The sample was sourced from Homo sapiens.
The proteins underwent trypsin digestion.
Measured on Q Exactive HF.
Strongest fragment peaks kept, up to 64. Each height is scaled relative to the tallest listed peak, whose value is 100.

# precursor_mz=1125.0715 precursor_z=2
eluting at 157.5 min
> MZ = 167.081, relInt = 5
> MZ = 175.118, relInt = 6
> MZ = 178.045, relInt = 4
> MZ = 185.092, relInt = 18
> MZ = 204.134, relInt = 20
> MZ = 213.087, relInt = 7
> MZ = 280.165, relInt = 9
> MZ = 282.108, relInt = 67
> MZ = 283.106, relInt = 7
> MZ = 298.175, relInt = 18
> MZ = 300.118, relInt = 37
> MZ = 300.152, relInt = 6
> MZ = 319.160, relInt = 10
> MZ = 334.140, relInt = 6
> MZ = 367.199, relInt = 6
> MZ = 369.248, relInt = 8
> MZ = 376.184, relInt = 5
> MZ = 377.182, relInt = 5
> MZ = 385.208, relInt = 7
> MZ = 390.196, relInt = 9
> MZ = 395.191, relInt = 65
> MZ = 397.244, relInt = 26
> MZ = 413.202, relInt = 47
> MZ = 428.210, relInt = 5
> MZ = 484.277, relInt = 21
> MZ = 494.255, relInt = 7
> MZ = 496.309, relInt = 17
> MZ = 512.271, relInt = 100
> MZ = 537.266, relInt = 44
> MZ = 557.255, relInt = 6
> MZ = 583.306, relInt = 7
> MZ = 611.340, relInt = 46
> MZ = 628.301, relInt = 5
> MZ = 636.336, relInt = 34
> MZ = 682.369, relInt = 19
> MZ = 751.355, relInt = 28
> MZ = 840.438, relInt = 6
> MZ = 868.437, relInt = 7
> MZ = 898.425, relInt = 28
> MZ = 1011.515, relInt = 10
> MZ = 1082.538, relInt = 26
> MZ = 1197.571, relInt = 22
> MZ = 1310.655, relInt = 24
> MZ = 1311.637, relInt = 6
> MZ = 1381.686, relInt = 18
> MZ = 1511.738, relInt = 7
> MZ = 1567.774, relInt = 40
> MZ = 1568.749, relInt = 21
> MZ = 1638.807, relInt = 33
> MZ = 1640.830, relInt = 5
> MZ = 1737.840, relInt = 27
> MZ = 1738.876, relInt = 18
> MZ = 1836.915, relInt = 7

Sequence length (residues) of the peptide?
22 amino acid residues.

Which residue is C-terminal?
Lysine [K].

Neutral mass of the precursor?
It is 2248.128 Da, since (m/z − 1.00728) × 2 gives that value.

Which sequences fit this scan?
DPSLVVAGEALDALFDVFADGK (99%)

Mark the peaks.
185.092 a2; 204.134 y2; 213.087 b2; 280.165 internal PSL-H2O; 282.108 b3-H2O; 298.175 internal PSL; 300.118 b3; 300.152 internal ALD; 319.160 y3; 334.140 internal FAD; 376.184 internal LFD; 385.208 a4; 390.196 y4; 395.191 b4-H2O; 397.244 internal PSLV; 413.202 b4; 484.277 a5; 494.255 b5-H2O; 496.309 internal PSLVV; 512.271 b5; 537.266 y5; 611.340 b6; 636.336 y6; 682.369 b7; 751.355 y7; 840.438 a9; 868.437 b9; 898.425 y8; 1011.515 y9; 1082.538 y10; 1197.571 y11; 1310.655 y12; 1381.686 y13; 1567.774 y15; 1638.807 y16; 1737.840 y17; 1836.915 y18

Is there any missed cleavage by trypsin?
No missed cleavages.

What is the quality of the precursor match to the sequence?
Since the calculated m/z is 1125.0704, the error works out to +0.9 ppm.

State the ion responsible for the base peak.
m/z 512.271 is labelled b5, which refers to the first 5 residues (DPSLV), charge 1+.

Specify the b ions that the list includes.
b2, b3, b4, b5, b6, b7 and b9.